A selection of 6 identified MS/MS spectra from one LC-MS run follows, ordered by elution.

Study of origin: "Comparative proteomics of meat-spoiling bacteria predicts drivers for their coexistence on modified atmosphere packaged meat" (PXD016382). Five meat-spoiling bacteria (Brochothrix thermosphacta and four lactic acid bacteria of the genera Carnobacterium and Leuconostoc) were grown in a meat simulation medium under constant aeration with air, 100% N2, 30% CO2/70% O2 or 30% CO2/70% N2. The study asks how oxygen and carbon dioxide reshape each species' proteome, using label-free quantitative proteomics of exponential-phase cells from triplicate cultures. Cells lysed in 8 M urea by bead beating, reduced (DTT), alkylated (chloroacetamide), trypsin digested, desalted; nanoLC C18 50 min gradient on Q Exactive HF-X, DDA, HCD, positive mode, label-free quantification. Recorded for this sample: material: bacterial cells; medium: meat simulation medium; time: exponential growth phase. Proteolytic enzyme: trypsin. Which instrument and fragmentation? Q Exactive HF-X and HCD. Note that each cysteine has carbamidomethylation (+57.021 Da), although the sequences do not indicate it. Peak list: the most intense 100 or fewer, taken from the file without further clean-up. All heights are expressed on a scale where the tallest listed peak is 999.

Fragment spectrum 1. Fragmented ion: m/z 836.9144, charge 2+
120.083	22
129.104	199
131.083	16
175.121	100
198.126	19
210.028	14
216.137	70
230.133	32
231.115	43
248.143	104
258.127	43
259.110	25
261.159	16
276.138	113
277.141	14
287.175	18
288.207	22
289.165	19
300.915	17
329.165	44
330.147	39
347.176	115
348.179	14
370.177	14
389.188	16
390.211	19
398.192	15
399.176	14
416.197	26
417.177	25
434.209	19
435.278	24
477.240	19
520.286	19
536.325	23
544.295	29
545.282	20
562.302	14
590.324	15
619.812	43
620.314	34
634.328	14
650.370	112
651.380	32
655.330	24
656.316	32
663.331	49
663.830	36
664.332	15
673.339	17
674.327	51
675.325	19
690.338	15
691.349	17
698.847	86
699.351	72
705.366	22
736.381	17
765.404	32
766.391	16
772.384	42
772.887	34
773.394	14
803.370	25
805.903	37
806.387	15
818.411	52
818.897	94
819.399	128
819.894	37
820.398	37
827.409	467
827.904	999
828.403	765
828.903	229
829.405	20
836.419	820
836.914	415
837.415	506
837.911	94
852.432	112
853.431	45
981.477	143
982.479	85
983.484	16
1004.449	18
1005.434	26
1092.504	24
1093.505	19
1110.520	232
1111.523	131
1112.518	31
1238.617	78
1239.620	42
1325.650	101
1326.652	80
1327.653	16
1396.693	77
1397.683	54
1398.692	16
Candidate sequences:
#1 QFASKEESDNTFLR as its M+1 isotope - 99%
Explained intensity: 65%
Bonds covered: 13 of 13
Assigned peaks:
827.904  precursor-NH3++
828.403  precursor-NH3++ M+1
827.409  precursor-H2O++
1110.520  y9
828.903  precursor-NH3++ M+2
981.477  y8
1111.523  y9 M+1
347.176  b3
276.138  b2
650.370  y5
852.432  y7
248.143  a2
1325.650  y11
175.121  y1
698.847  y12++
982.479  y8 M+1
1326.652  y11 M+1
1238.617  y10
1396.693  y12
699.351  y12++ M+1
216.137  SK internal
674.327  b6-NH3
663.331  y11++
853.431  y7 M+1
329.165  b3-H2O
258.127  b2-H2O
619.812  y10++
1239.620  y10 M+1
772.384  y13++
330.147  b3-NH3
663.830  y11++ M+1
772.887  y13++ M+1
620.314  y10++ M+1
765.404  y6
1112.518  y9 M+2
544.295  b5-H2O
416.197  b4-H2O
1005.434  b9-NH3
803.370  b7-NH3
417.177  b4-NH3
259.110  b2-NH3
435.278  y3
1092.504  y9-H2O
536.325  y4
120.083  F immonium
288.207  y2
829.405  precursor-NH3++ M+3
545.282  b5-NH3
675.325  b6-NH3 M+1
434.209  b4
198.126  SK-H2O internal
1093.505  y9-H2O M+1
287.175  ASK internal
1004.449  b9-H2O
673.339  b6-H2O
691.349  b6
1327.653  y11 M+2
983.484  y8 M+2
690.338  y12-NH3++
664.332  y11++ M+2
773.394  y13++ M+2
562.302  b5
348.179  b3 M+1
277.141  b2 M+1

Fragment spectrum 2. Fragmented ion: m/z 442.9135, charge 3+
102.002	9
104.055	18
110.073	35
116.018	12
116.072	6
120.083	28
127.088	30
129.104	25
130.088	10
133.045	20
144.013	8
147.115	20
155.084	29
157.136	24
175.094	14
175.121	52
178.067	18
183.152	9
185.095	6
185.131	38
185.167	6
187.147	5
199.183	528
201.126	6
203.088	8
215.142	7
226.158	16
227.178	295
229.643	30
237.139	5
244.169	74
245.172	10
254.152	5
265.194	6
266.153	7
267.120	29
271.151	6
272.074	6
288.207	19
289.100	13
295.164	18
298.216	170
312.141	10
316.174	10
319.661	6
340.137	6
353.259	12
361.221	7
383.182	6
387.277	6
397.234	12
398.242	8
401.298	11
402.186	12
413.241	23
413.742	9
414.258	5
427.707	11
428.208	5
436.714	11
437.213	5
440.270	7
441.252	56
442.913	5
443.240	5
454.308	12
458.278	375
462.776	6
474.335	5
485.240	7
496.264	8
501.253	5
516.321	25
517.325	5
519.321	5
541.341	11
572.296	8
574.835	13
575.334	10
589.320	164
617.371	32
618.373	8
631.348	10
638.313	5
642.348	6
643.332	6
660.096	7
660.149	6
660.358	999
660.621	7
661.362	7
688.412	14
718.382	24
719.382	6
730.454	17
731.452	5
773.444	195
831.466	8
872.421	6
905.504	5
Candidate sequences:
#1 CQLVHFSPLPK as its M+1 isotope - 90%
Explained intensity: 11%
Bonds covered: 9 of 10
Assigned peaks:
244.169  y2
110.073  H immonium
120.083  F immonium
129.104  y1-H2O
413.241  y7++
147.115  y1
133.045  a1
226.158  y2-H2O
688.412  y6
574.835  y10-NH3++
289.100  b2
402.186  b3
454.308  y4
436.714  b7++
427.707  b7-H2O++
541.341  y5
130.088  y1-NH3
575.334  y10-NH3++ M+1
245.172  y2 M+1
413.742  y7++ M+1
485.240  b8++
319.661  b5++
272.074  b2-NH3
872.421  b7
462.776  y8++
638.313  b5
501.253  b4
437.213  b7++ M+1
519.321  y9++
428.208  b7-H2O++ M+1

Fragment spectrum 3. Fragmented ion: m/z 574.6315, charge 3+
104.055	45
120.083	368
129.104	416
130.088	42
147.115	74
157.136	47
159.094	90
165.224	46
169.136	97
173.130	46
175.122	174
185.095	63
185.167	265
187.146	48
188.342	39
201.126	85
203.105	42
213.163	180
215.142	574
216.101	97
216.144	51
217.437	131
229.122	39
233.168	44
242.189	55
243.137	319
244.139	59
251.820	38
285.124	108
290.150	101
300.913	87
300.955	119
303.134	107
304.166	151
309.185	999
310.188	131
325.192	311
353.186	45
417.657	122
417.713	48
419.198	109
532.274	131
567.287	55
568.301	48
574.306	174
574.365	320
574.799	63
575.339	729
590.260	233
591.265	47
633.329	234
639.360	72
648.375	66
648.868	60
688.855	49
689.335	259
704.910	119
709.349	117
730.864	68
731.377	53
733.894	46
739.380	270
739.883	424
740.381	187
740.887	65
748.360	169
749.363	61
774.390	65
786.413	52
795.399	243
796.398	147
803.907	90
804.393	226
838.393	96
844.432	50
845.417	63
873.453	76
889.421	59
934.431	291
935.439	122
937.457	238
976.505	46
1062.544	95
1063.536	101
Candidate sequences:
#1 LETNSIKWDTLEDR as its M+2 isotope - 95%
Explained intensity: 34%
Bonds covered: 11 of 13
Assigned peaks:
215.142  a2
739.883  y12++ M+1
243.137  b2
934.431  y7
739.380  y12++
795.399  y13-NH3++
633.329  y5
740.381  y12++ M+2
175.122  y1
748.360  y6
532.274  y4
935.439  y7 M+1
419.198  y3
285.124  TNS-H2O internal
303.134  TNS internal
290.150  y2
1062.544  y8
159.094  W immonium
803.907  y13++
730.864  y12-NH3++
740.887  y12++ M+3
749.363  y6 M+1
244.139  b2 M+1
216.144  a2 M+1
688.855  y11++

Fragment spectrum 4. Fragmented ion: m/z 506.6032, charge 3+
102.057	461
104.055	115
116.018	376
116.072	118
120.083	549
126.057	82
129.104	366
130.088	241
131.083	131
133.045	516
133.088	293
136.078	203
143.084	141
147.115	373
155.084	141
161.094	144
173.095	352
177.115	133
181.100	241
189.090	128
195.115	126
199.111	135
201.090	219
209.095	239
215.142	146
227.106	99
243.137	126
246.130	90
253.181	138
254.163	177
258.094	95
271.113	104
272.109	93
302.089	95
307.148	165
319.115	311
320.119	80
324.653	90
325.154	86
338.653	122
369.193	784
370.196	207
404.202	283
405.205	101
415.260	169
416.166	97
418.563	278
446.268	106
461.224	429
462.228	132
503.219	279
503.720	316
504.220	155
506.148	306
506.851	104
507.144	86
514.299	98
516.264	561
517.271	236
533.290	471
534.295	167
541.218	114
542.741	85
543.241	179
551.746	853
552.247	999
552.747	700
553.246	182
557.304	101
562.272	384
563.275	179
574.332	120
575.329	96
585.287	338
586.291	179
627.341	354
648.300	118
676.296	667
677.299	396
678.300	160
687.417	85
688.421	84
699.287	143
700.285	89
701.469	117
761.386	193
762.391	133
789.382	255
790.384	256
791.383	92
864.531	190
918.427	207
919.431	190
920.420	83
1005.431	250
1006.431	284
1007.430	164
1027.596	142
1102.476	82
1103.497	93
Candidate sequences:
#1 AEASMYYAELLKK as its M+1 isotope - 85%
Explained intensity: 13%
Bonds covered: 5 of 12
Assigned peaks:
102.057  E immonium
147.115  y1
129.104  y1-H2O
173.095  a2
130.088  y1-NH3
201.090  b2
136.078  Y immonium
864.531  y7
1027.596  y8
701.469  y6
104.055  M immonium
514.299  y8++

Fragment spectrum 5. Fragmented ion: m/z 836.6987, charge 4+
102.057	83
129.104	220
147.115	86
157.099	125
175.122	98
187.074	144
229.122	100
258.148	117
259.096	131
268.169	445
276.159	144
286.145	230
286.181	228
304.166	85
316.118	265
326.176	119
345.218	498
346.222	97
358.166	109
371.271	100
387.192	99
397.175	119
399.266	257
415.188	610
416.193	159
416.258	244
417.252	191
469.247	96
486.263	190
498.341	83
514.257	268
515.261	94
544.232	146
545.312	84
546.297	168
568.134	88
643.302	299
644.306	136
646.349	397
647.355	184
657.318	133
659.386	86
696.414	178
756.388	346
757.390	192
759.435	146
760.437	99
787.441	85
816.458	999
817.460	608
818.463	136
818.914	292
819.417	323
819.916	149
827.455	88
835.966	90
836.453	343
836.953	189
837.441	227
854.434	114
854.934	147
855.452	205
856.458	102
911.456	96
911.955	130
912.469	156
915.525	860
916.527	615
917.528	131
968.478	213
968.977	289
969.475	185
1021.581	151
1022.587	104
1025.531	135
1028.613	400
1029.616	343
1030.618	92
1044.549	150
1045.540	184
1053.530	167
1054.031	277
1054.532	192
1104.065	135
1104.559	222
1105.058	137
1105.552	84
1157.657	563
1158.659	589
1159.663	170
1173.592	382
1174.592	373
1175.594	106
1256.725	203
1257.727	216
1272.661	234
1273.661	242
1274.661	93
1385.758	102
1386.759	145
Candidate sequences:
#1 VKTAGPAAPVEITGLNNAPQAGDRFVVFEDEK as its M+3 isotope - 85%
Explained intensity: 20%
Bonds covered: 10 of 31
Assigned peaks:
819.417  y14++ M+1
818.914  y14++
968.977  y17++ M+1
1054.031  y19++ M+1
1104.559  y20++ M+1
129.104  y1-H2O
968.478  y17++
1054.532  y19++ M+2
969.475  y17++ M+2
696.414  b8
1053.530  y19++
1021.581  b11
819.916  y14++ M+2
854.934  y15++ M+1
276.159  y2
1105.058  y20++ M+2
1104.065  y20++
911.955  y16++ M+1
258.148  y2-H2O
854.434  y15++
1022.587  b11 M+1
911.456  y16++
147.115  y1
1105.552  y20++ M+3
102.057  E immonium

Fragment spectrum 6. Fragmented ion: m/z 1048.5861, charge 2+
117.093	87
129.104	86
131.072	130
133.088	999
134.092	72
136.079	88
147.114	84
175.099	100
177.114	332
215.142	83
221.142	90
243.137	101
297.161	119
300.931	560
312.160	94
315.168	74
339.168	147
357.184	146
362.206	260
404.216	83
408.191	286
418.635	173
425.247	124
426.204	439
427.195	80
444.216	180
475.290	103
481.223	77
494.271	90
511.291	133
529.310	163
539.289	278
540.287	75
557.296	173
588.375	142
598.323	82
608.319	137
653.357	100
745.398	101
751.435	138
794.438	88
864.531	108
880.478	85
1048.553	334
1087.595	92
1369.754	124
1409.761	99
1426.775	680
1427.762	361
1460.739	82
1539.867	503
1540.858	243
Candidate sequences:
#1 ELNSIIGN(deam)GFSVIYLISQK - 85%
Explained intensity: 48%
Bonds covered: 12 of 18
Assigned peaks:
1426.775  y13
1539.867  y14
426.204  b4-H2O
539.289  b5-H2O
362.206  y3
1540.858  y14 M+1
444.216  b4
557.296  b5
339.168  b3-H2O
357.184  b3
588.375  y5
751.435  y6
1369.754  y12
297.161  LNS-H2O internal
864.531  y7
475.290  y4
243.137  b2
653.357  b6-NH3
1409.761  y13-NH3
136.079  Y immonium
129.104  y1-H2O
147.114  y1
215.142  a2
427.195  b4-NH3
315.168  LNS internal